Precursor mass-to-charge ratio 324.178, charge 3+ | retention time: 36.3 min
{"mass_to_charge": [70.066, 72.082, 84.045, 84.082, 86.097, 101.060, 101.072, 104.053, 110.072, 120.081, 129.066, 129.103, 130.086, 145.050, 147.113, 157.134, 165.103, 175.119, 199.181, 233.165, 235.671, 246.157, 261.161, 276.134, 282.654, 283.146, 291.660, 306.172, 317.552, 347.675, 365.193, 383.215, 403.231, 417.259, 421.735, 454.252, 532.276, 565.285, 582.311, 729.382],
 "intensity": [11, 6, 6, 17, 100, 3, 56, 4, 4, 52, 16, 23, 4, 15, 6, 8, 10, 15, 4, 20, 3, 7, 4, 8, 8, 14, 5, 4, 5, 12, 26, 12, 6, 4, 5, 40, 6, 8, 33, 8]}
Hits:
1. GALFQAHAR: confident
Modified residues: none | Formula: C43H67N15O11 | Backbone bonds with an ion: 7 of 8 | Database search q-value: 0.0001 | Neutral mass: 969.512 Da | Order not fixed by the main ion series: G1-A2
Annotated peaks: [(84.045, "Q-NH3 immonium"), (86.097, "L/I immonium"), (101.072, "a(2)"), (110.072, "H immonium"), (120.081, "F immonium"), (129.066, "b(2)"), (175.119, "y(1)"), (233.165, "LF-CO internal"), (246.157, "y(2)"), (261.161, "LF internal"), (276.134, "FQ internal"), (283.146, "y(5)-NH3²⁺"), (291.660, "y(5)²⁺"), (365.193, "y(6)²⁺"), (383.215, "y(3)"), (421.735, "y(7)²⁺"), (454.252, "y(4)"), (565.285, "y(5)-NH3"), (582.311, "y(5)"), (729.382, "y(6)")]

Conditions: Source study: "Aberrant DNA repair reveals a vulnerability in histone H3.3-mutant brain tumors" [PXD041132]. Source organism: Homo sapiens. Protease for the digest: trypsin. Precursors were fragmented using HCD; instrument: Q Exactive HF.